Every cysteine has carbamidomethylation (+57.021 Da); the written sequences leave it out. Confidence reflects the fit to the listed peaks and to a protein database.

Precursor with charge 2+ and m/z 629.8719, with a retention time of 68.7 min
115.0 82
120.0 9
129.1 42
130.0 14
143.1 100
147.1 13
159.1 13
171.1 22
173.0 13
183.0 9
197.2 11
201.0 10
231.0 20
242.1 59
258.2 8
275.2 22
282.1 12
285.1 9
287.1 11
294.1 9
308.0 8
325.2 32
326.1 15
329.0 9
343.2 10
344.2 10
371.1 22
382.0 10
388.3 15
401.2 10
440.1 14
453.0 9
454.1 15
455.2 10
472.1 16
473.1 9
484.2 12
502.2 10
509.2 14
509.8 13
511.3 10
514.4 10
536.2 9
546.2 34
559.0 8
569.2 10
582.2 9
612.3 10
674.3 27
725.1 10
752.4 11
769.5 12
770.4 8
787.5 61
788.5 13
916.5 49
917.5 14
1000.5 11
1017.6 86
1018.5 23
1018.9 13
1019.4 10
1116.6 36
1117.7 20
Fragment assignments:
m/z 115.0: a1
m/z 129.1: y1-H2O
m/z 143.1: b1
m/z 147.1: y1
m/z 242.1: b2
m/z 258.2: y2-NH3
m/z 275.2: y2
m/z 325.2: b3-H2O
m/z 343.2: b3
m/z 388.3: y3
m/z 454.1: b4-H2O
m/z 472.1: b4
m/z 546.2: y5
m/z 559.0: y10++
m/z 674.3: y6
m/z 769.5: y7-H2O
m/z 787.5: y7
m/z 788.5: y7 M+1
m/z 916.5: y8
m/z 917.5: y8 M+1
m/z 1017.6: y9
m/z 1018.5: y9 M+1
m/z 1116.6: y10
m/z 1117.7: y10 M+1
Sequences that fit:
* [+43.0058]-VVTELQSALKK (highly likely, 90%)
PTMs: carbamylation on the N-terminus; Intensity explained: 64%; Precursor neutral mass: 1257.729 Da

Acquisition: The peptides result from digestion with trypsin. MS2 fragmentation method: HCD. Expect fragment mass errors of up to 0.5 m/z.